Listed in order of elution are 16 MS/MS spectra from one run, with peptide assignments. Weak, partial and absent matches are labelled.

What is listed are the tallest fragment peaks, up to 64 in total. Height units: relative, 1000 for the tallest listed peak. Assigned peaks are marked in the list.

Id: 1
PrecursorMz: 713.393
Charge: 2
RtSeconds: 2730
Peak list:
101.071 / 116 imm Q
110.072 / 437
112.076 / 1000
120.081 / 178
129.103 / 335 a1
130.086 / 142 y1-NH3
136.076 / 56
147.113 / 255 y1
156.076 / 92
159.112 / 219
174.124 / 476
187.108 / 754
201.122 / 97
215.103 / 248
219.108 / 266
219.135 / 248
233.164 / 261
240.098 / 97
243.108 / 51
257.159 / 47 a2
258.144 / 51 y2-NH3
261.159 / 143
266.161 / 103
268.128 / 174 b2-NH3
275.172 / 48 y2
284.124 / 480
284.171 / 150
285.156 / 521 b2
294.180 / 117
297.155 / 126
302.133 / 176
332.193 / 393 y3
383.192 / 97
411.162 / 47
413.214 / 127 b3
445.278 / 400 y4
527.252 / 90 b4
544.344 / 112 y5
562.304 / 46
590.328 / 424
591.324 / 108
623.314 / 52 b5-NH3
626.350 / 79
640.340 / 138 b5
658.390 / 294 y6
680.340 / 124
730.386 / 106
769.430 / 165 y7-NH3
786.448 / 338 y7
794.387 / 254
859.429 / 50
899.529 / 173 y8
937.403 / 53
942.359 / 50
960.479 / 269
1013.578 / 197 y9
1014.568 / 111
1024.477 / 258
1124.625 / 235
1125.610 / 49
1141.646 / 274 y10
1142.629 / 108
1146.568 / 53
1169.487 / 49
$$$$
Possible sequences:
1) K(fo)QQNIQNVLGQK [90%]

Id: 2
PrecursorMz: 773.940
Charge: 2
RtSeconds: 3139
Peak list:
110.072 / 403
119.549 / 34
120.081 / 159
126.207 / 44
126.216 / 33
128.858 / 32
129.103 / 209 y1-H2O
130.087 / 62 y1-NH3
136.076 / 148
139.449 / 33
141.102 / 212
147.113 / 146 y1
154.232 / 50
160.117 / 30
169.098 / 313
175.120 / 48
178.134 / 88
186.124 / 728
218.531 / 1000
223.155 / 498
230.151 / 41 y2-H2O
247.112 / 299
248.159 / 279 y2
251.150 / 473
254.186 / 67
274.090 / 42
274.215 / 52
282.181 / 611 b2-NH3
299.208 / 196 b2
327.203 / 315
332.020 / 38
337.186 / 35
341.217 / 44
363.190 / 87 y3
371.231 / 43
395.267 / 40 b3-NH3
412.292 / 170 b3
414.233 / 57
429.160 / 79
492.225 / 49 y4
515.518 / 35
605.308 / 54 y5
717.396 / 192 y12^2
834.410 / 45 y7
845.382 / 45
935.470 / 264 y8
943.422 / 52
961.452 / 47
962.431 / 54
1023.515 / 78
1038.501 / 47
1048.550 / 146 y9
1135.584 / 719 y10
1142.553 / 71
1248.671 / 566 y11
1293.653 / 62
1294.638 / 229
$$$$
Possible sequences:
1) IK(cam)ISLTTQLEDTK [90%]

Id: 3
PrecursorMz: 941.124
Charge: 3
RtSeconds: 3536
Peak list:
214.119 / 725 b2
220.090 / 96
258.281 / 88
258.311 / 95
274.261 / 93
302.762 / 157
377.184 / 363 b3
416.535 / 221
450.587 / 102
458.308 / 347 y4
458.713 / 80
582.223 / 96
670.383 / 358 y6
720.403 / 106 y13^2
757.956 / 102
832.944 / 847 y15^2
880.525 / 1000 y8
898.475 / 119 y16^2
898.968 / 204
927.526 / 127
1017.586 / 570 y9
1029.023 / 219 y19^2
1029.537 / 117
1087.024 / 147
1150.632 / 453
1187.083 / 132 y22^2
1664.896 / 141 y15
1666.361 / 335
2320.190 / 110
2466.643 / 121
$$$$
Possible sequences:
1) VNYASNDGGFMPQGDHIHPIPDAIVR picked at isotope +1 [90%]

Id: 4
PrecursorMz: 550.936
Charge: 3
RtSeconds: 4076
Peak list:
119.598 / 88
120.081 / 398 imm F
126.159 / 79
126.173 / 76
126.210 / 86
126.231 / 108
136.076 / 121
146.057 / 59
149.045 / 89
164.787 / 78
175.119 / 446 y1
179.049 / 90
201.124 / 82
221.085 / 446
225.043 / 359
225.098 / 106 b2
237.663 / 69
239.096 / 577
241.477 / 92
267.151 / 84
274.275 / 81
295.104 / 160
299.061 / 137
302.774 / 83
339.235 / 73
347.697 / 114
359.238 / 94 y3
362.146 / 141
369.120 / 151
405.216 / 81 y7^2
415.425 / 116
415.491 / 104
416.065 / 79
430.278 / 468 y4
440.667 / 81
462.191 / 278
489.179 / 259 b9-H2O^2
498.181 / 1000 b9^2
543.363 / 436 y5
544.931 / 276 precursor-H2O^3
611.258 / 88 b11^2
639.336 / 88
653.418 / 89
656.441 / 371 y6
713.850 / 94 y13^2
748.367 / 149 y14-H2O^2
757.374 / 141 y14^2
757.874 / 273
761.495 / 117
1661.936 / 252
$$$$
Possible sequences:
1) HSGNIGFEDILAIAR with a calcium ion in place of two protons (+37.947 Da); the site is not settled [90%]

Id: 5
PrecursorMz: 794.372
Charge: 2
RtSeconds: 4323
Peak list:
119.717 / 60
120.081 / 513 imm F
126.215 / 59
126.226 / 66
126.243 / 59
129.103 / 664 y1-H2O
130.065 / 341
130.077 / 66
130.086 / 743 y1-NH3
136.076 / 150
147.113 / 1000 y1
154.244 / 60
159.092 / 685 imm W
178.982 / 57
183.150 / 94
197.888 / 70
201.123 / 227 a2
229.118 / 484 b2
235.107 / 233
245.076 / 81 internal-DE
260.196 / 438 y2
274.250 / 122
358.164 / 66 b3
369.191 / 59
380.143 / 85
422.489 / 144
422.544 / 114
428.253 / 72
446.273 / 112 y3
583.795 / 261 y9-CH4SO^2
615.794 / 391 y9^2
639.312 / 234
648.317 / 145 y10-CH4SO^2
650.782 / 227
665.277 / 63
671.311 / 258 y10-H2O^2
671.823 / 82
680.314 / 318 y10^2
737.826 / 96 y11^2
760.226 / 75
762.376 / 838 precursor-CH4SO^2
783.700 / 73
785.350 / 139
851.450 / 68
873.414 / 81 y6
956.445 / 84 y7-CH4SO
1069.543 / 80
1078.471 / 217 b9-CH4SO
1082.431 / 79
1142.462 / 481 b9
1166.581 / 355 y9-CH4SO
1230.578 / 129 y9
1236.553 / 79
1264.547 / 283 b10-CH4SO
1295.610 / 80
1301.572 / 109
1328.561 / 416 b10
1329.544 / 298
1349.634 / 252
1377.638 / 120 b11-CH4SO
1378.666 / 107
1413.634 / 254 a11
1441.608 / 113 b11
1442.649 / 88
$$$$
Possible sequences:
1) IDEPLM(ox)FEEWIK and a sodium ion in place of a proton (+21.982 Da), position not fixed by the fragments [90%]

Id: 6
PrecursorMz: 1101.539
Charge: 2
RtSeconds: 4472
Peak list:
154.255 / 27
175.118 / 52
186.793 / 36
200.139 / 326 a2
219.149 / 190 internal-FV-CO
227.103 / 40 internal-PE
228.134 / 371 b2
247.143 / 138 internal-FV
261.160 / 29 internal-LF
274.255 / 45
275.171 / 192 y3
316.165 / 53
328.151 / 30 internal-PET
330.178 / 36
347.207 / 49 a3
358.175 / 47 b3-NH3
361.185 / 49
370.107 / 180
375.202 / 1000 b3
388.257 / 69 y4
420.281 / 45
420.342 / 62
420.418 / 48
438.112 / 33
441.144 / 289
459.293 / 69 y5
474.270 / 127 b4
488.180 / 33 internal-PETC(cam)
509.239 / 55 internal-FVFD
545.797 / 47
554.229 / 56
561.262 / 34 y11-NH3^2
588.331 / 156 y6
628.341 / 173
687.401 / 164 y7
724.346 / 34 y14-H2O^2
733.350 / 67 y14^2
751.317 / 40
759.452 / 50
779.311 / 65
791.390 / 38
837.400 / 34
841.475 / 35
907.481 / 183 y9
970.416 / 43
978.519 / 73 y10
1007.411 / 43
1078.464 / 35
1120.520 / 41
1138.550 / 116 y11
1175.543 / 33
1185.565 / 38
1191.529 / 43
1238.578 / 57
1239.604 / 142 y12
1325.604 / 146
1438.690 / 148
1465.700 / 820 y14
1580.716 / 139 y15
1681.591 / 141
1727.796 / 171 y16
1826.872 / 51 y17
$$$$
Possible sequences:
1) NLFVFDPETC(cam)AGYVEAIGAK picked at isotope +1 [99%]

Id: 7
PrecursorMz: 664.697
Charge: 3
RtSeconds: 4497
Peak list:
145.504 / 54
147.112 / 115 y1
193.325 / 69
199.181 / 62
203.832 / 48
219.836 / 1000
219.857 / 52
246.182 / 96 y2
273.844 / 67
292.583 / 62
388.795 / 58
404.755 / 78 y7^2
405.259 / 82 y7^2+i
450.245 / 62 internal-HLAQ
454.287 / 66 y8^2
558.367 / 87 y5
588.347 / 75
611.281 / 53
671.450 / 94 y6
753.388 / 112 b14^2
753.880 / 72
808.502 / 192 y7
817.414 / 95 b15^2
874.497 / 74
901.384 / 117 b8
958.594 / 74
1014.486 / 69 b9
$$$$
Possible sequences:
1) DDLDK(cam)AADLAVHLAQIVK [50%]
2) (cam)-DDLDKAADLAVHLAQIVK [15%]

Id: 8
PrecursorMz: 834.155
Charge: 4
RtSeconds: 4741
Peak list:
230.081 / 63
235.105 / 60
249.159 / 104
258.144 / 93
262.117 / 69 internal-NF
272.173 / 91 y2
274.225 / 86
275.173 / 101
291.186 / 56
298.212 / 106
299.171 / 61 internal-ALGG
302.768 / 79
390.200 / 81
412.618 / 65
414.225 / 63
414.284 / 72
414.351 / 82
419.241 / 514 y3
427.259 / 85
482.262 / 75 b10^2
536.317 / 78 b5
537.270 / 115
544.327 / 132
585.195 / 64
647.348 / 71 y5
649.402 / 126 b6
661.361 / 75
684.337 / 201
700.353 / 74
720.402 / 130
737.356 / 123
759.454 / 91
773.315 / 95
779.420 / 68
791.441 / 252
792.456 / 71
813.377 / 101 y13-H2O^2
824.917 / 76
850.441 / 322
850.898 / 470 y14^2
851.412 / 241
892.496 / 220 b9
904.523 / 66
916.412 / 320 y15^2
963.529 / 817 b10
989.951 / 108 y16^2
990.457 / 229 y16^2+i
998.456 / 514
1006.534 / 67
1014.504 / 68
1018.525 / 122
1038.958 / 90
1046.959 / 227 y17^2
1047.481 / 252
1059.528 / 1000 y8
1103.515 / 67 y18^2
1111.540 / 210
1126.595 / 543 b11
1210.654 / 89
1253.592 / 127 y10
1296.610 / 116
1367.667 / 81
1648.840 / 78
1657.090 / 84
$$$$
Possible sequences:
1) LITHALGGEAYLNFMGNEFGHPEWLDFPR picked at isotope +2 [90%]
2) LITHALGGEAYLN(deam)FMGNEFGHPEWLDFPR picked at isotope +1 [10%]

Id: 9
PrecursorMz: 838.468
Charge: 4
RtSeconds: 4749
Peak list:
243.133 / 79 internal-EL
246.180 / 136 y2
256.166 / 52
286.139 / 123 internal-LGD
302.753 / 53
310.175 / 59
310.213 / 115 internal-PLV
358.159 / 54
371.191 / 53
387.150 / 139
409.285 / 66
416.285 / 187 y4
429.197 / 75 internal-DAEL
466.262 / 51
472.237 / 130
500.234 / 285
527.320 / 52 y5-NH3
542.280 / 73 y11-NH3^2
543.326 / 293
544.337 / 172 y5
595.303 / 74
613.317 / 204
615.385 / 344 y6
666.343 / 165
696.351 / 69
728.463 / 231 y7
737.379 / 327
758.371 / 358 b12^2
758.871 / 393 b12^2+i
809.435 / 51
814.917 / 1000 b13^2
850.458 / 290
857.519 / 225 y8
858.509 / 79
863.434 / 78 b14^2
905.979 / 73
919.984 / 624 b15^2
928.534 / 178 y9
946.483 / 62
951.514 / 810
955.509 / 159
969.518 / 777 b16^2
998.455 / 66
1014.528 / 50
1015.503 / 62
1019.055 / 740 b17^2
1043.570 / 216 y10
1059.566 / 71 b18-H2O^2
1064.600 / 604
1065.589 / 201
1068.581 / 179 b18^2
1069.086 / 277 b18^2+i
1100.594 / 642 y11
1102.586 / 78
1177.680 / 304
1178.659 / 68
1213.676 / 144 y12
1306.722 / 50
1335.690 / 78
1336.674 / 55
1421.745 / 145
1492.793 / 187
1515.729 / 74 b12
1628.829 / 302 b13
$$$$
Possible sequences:
1) LLVQLQHC(cam)EEHQIPLVVVLGDAELAQGLVK picked at isotope +2 [99%]

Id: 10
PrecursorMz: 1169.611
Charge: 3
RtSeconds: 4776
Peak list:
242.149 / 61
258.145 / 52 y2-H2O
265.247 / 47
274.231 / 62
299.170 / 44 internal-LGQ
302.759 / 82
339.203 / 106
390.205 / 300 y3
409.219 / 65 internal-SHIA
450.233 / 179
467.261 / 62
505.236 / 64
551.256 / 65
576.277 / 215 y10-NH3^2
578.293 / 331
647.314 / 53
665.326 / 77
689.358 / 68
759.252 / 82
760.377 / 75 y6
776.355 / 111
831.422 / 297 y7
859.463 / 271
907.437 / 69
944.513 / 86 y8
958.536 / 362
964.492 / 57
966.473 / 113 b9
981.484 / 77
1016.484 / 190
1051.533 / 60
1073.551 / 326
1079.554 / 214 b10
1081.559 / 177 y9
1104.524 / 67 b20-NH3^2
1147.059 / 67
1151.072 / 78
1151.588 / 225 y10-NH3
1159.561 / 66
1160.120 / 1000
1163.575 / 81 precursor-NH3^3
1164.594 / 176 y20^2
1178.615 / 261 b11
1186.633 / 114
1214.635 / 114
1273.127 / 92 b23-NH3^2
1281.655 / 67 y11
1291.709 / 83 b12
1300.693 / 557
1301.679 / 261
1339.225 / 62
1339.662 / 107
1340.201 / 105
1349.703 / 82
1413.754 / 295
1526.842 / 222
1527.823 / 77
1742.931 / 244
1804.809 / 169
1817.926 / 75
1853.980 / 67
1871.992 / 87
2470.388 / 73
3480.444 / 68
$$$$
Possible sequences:
1) ISAENQSVHLVLGQLIDEDYISHIAQEINEK picked at isotope +1 [90%]

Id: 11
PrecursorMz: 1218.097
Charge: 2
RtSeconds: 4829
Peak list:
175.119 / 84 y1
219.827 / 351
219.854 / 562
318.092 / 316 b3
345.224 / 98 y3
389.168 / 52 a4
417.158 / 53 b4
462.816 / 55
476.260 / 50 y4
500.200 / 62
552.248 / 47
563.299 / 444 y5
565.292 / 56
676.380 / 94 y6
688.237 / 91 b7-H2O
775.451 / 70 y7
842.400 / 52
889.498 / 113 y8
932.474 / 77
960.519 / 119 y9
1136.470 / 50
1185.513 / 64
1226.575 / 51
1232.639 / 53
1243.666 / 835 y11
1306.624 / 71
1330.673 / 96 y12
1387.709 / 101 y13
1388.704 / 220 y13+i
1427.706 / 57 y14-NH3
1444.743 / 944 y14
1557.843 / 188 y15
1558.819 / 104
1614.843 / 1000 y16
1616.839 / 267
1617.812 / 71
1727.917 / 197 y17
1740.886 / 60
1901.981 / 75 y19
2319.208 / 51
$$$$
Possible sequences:
1) SDDVDSSIGLGGSPWANVISMGLR picked at isotope +2 [99%]

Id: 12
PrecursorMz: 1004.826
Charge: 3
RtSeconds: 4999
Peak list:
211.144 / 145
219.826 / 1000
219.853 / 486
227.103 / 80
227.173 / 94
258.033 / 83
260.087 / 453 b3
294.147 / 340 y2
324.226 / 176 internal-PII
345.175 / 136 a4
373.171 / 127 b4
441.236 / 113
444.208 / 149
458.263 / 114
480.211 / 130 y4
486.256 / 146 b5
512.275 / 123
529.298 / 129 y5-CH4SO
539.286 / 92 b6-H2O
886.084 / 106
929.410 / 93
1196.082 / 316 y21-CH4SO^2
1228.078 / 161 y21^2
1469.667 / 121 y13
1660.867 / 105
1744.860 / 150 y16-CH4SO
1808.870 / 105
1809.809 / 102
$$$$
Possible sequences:
1) SGDLLAPIIYC(cam)PELHFSEFASAIADM(ox)K picked at isotope +1 [90%]

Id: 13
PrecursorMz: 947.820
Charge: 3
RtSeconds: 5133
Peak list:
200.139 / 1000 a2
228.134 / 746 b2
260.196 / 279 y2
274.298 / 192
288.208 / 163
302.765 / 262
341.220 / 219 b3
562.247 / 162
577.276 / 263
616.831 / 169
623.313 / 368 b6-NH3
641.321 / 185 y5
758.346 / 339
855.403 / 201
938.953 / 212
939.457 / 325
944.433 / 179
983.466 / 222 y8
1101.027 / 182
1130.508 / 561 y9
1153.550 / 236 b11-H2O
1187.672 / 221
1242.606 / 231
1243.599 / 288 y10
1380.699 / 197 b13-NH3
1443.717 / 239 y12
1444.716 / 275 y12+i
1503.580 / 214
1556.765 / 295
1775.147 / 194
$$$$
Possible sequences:
1) QVINNAC(cam)ATQAILSLLM(ox)NLDHEDIK picked at isotope +1 [85%]

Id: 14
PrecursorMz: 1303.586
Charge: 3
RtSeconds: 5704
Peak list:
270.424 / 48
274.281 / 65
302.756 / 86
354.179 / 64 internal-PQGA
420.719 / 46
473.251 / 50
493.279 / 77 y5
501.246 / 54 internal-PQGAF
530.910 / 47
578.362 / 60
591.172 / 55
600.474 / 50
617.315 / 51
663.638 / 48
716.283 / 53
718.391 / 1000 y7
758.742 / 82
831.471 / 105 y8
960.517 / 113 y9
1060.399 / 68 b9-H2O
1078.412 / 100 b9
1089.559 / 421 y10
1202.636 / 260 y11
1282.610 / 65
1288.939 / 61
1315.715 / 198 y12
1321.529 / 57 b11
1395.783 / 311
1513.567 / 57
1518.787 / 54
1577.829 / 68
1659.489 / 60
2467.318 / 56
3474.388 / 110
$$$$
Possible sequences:
1) SEEEVC(cam)C(cam)ALNEC(cam)DYDLEAAANFLIEELPQGAFAK picked at isotope +3 [70%]
2) SEEEVC(cam)C(cam)ALNEC(cam)DYDLEAAAN(deam)FLIEELPQGAFAK picked at isotope +2 [15%]

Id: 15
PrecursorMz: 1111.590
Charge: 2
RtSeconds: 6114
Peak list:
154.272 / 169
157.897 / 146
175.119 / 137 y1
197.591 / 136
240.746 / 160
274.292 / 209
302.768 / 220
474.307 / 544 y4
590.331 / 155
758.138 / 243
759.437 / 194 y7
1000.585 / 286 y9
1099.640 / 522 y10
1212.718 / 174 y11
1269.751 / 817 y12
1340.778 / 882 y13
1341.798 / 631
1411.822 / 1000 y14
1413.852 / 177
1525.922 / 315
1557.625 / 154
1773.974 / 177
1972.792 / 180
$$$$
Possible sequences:
1) TFDC(cam)ATLAAGLVLQAVDSVLR picked at isotope +2 [90%]

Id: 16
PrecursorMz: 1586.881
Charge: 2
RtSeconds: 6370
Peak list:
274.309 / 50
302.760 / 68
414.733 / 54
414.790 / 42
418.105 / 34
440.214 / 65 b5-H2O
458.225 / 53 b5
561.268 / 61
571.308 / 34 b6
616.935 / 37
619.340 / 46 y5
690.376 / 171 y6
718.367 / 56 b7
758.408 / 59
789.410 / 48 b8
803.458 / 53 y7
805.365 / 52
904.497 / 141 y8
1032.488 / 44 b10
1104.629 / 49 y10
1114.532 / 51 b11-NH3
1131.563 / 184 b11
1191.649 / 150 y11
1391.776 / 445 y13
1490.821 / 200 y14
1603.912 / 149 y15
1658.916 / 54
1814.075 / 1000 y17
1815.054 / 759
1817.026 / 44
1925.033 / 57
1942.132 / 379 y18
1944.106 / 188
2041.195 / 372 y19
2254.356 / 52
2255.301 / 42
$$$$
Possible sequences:
1) GAITDIFAENVVQPLLVSISSITLATETIR picked at isotope +1 [99%]

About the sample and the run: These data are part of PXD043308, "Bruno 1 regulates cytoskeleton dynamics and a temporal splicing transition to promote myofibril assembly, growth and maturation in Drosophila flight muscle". Source species: Drosophila melanogaster. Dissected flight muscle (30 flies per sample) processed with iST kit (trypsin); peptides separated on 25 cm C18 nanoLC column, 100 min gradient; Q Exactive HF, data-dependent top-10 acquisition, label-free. The sample: material: flight muscle. Protein digestion was performed with trypsin. Mass spectrometer Q Exactive HF, fragmentation HCD.